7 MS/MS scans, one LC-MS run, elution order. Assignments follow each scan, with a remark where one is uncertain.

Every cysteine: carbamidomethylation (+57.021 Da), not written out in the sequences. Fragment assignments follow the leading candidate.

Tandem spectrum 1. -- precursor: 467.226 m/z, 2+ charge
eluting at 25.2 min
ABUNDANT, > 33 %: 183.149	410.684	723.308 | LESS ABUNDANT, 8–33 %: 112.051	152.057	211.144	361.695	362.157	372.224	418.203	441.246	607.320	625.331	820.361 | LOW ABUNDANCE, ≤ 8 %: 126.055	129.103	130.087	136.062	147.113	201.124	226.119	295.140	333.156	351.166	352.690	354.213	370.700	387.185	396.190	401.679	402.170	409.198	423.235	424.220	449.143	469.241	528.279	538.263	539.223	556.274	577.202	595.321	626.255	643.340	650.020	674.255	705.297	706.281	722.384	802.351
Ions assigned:
| m/z | ion |
|---|---|
| 147.113 | y(1) |
| 372.224 | y(3) |
| 539.223 | y(4) |
| 626.255 | y(5) |
| 723.308 | y(6) |
| 362.157 | y(6)(2+) |
| 820.361 | y(7) |
| 410.684 | y(7)(2+) |
| 211.144 | b(2) |
| 129.103 | y(1)-18 |
| 130.087 | y(1)-17 |
| 354.213 | y(3)-18 |
| 441.246 | y(4)-98 |
| 528.279 | y(5)-98 |
| 625.331 | y(6)-98 |
| 705.297 | y(6)-18 |
| 706.281 | y(6)-17 |
| 722.384 | y(7)-98 |
| 802.351 | y(7)-18 |
| 361.695 | y(7)-98(2+) |
| 401.679 | y(7)-18(2+) |
| 402.170 | y(7)-17(2+) |
| 183.149 | a(2) |
| 226.119 | int PQ |
| 449.143 | int PPSS(ph) |
| 577.202 | int PSS(ph)PQ |
| 674.255 | int PPSS(ph)PQ |
Candidates:
#1 LPPSS(ph)PQK | 99%
Backbone bonds with an ion: 6 of 7
Order not fixed by the main ion series: P6-Q7

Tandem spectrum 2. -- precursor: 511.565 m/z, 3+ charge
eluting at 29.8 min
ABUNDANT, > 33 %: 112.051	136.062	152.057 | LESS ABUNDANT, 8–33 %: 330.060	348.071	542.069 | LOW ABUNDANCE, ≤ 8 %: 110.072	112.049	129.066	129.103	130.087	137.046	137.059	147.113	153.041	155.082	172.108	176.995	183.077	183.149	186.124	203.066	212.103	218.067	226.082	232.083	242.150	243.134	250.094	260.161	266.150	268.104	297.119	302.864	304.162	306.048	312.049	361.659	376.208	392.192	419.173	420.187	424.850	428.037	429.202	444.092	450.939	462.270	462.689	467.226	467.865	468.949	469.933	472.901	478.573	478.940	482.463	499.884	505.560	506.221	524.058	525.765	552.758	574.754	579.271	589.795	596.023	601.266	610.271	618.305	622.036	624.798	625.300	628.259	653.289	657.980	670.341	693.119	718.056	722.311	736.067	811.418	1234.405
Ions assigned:
| m/z | ion |
|---|---|
| 260.161 | y(2) |
| 376.208 | y(6)(2+) |
| 574.754 | y(9)(2+) |
| 610.271 | y(10)(2+) |
| 242.150 | y(2)-18 |
| 243.134 | y(2)-17 |
| 525.765 | y(9)-98(2+) |
| 601.266 | y(10)-18(2+) |
| 589.795 | y(11)-98(2+) |
| 618.305 | y(12)-98(2+) |
| 183.077 | b(2)-17 |
| 297.119 | b(4)-17 |
| 628.259 | b(12)-18(2+) |
| 172.108 | a(2) |
| 505.560 | precursor-18(3+) |
| 110.072 | immonium H |
Candidates:
#1 QAGGATES(ph)PKEHQL | 65%
#2 QAGGAT(ph)ESPKEHQL | 25%
The site of the modification is ambiguous.

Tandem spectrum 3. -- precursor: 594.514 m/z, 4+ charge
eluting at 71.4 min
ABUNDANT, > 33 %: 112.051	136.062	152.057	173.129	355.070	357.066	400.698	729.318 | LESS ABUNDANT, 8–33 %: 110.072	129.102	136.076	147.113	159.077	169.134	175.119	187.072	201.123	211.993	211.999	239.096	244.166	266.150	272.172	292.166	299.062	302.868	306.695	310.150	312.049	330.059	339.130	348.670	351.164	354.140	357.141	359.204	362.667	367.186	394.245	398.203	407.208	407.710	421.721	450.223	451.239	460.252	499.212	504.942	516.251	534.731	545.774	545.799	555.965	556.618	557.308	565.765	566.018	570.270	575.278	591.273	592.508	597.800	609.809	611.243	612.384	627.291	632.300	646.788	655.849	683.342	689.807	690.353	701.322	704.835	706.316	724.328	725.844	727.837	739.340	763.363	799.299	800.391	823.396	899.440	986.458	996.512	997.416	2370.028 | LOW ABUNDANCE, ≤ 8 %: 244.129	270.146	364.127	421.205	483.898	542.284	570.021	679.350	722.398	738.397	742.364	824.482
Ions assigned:
| m/z | ion |
|---|---|
| 175.119 | y(1) |
| 272.172 | y(2) |
| 359.204 | y(3) |
| 460.252 | y(4) |
| 575.278 | y(5) |
| 632.300 | y(6) |
| 799.299 | y(7) |
| 354.140 | b(3) |
| 611.243 | b(6) |
| 724.328 | b(7) |
| 362.667 | b(7)(2+) |
| 823.396 | b(8) |
| 986.458 | b(9) |
| 689.807 | b(12)(2+) |
| 739.340 | b(13)(2+) |
| 701.322 | y(7)-98 |
| 351.164 | y(7)-98(2+) |
| 800.391 | y(8)-98 |
| 400.698 | y(8)-98(2+) |
| 996.512 | y(10)-98 |
| 727.837 | y(13)-98(2+) |
| 706.316 | b(7)-18 |
| 690.353 | b(13)-98(2+) |
| 570.021 | precursor-98(4+) |
| 364.127 | int S(ph)PV |
| 110.072 | immonium H |
| 136.076 | immonium Y |
| 570.270 | precursor-98(4+) 13C |
Candidates:
#1 TDHGAEIVYKS(ph)PVVS(ph)GDTSPR | 98%
Backbone bonds with an ion: 14 of 20
Order not fixed by the main ion series: T1-H3, G4-E6, K10-P12

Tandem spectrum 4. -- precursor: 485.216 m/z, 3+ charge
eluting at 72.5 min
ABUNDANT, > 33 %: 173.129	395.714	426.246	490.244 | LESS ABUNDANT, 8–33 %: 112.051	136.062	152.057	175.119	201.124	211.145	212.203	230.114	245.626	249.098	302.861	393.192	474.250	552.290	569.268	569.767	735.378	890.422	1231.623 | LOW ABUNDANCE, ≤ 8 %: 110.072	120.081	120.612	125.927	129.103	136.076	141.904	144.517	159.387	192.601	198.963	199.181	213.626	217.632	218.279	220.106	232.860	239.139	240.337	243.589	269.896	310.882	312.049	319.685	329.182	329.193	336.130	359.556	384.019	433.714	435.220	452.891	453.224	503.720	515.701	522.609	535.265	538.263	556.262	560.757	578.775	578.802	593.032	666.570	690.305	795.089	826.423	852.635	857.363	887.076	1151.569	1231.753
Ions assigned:
| m/z | ion |
|---|---|
| 175.119 | y(1) |
| 393.192 | y(3) |
| 490.244 | y(4) |
| 245.626 | y(4)(2+) |
| 201.124 | b(2) |
| 329.182 | b(3) |
| 329.193 | y(3)-64 |
| 426.246 | y(4)-64 |
| 213.626 | y(4)-64(2+) |
| 690.305 | y(6)-98 |
| 890.422 | y(8)-98 |
| 535.265 | b(5)-18 |
| 735.378 | b(7)-98 |
| 433.714 | b(8)-98(2+) |
| 173.129 | a(2) |
| 110.072 | immonium H |
Candidates:
#1 SIQHSIS(ph)MPAM(ox)R | 75%
#2 SIQHS(ph)ISMPAM(ox)R | 20%
The site of the modification is ambiguous.

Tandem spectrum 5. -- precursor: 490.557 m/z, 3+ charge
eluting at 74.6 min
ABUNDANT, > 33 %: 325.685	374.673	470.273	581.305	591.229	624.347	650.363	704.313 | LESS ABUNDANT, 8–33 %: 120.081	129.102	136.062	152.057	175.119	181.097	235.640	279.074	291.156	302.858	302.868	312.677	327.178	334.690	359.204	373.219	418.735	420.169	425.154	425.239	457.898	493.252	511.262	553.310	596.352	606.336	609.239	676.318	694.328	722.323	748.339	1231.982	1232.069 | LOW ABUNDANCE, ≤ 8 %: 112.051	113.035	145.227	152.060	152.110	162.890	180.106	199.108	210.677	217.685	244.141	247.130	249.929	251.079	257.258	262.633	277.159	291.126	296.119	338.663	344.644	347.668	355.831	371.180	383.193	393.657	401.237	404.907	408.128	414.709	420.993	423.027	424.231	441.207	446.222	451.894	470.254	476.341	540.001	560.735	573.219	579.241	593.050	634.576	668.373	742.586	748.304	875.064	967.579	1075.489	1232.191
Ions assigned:
| m/z | ion |
|---|---|
| 175.119 | y(1) |
| 373.219 | y(3) |
| 470.273 | y(4) |
| 235.640 | y(4)(2+) |
| 748.339 | y(6) |
| 374.673 | y(6)(2+) |
| 244.141 | b(2) |
| 425.154 | b(3) |
| 609.239 | b(5) |
| 722.323 | b(6) |
| 553.310 | y(5)-98 |
| 277.159 | y(5)-98(2+) |
| 650.363 | y(6)-98 |
| 325.685 | y(6)-98(2+) |
| 327.178 | b(3)-98 |
| 408.128 | b(3)-17 |
| 424.231 | b(4)-98 |
| 511.262 | b(5)-98 |
| 591.229 | b(5)-18 |
| 296.119 | b(5)-18(2+) |
| 624.347 | b(6)-98 |
| 704.313 | b(6)-18 |
| 312.677 | b(6)-98(2+) |
| 694.328 | a(6) |
| 457.898 | precursor-98(3+) |
| 181.097 | int PT-18 |
| 199.108 | int PT |
| 251.079 | int T(ph)P-28 |
| 279.074 | int T(ph)P |
Candidates:
#1 SRT(ph)PSLPT(ph)PPTR | 85%
#2 S(ph)RTPSLPT(ph)PPTR | 10%
The site of the modification is ambiguous.
Backbone bonds with an ion: 7 of 11
Order not fixed by the main ion series: S1-R2, P4-S5, P7-T8, P10-T11

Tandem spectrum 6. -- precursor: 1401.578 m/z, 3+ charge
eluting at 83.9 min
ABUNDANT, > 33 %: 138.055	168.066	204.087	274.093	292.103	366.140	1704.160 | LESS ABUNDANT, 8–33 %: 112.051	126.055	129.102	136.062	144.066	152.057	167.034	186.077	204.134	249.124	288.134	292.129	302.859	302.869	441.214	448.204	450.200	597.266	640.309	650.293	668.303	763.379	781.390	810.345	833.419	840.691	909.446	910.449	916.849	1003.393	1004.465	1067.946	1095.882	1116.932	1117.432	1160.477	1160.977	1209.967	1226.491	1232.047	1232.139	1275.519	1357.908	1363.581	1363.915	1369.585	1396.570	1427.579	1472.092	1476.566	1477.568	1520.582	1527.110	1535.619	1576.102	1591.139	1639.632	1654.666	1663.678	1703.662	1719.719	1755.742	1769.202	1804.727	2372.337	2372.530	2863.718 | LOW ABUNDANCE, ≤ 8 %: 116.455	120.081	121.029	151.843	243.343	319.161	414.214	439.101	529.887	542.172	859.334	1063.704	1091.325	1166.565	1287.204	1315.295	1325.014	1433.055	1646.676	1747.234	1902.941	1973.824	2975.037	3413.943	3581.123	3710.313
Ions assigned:
| m/z | ion |
|---|---|
| 204.134 | y(2) |
| 319.161 | y(3) |
| 448.204 | y(4) |
| 1004.465 | y(9) |
| 249.124 | b(2) |
| 597.266 | b(5) |
| 668.303 | b(6) |
| 781.390 | b(7) |
| 909.446 | b(8) |
| 129.102 | y(1)-18 |
| 1160.477 | y(23)-98(2+) |
| 1275.519 | y(25)-98(2+) |
| 288.134 | b(3)-18 |
| 650.293 | b(6)-18 |
| 763.379 | b(7)-18 |
| 640.309 | a(6) |
| 120.081 | immonium F |
| 1160.977 | y(23)-98(2+) 13C |
Candidates:
#1 FTGYQAIQQQSSSETEGEGGNTADASS(ph)EEEGDRVEEDGK | 40%
#2 FTGYQAIQQQSSSETEGEGGNTADAS(ph)SEEEGDRVEEDGK | 40%
#3 FTGYQAIQQQSSSETEGEGGNT(ph)ADASSEEEGDRVEEDGK | 5%
The site of the modification is ambiguous.

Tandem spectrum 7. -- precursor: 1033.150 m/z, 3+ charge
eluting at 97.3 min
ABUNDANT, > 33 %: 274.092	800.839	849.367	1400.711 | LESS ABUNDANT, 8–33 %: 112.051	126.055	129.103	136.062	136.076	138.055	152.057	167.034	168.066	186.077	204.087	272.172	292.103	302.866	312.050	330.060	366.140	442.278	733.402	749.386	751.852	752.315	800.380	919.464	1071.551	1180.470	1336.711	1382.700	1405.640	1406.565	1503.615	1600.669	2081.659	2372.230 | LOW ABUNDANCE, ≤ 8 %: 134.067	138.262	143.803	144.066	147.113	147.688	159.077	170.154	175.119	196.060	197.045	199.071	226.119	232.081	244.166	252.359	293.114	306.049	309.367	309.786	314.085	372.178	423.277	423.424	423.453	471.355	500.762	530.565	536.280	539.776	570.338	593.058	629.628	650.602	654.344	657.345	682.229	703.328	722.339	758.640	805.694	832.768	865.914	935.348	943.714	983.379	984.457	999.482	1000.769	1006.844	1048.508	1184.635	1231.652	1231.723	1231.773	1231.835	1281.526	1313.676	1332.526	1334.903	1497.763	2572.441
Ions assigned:
| m/z | ion |
|---|---|
| 147.113 | y(1) |
| 244.166 | y(2) |
| 1180.470 | y(10) |
| 1406.565 | y(12) |
| 1503.615 | y(13) |
| 752.315 | y(13)(2+) |
| 1600.669 | y(14) |
| 800.839 | y(14)(2+) |
| 849.367 | y(15)(2+) |
| 500.762 | b(9)(2+) |
| 1071.551 | b(10) |
| 536.280 | b(10)(2+) |
| 1184.635 | b(11) |
| 1313.676 | b(12) |
| 657.345 | b(12)(2+) |
| 1400.711 | b(13) |
| 1497.763 | b(14) |
| 749.386 | b(14)(2+) |
| 129.103 | y(1)-18 |
| 682.229 | y(5)-17 |
| 1405.640 | y(13)-98 |
| 703.328 | y(13)-98(2+) |
| 751.852 | y(14)-98(2+) |
| 800.380 | y(15)-98(2+) |
| 1336.711 | b(13)-64 |
| 1382.700 | b(13)-18 |
| 654.344 | int PQSLEV |
Candidates:
#1 KAPQSLEVM(ox)AIESPPPPEPTPADCQS(ph)PK | 80%
#2 KAPQSLEVM(ox)AIESPPPPEPT(ph)PADCQSPK | 10%
The site of the modification is ambiguous.

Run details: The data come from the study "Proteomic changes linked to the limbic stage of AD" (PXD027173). Taxonomy: Homo sapiens. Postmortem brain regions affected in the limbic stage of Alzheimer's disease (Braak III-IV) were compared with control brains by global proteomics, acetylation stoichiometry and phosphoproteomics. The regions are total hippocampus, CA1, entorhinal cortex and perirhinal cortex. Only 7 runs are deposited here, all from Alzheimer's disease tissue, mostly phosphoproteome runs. Proteins were cut into peptides with trypsin. For these measurements the instrument was Q Exactive HF and fragmentation was done by HCD.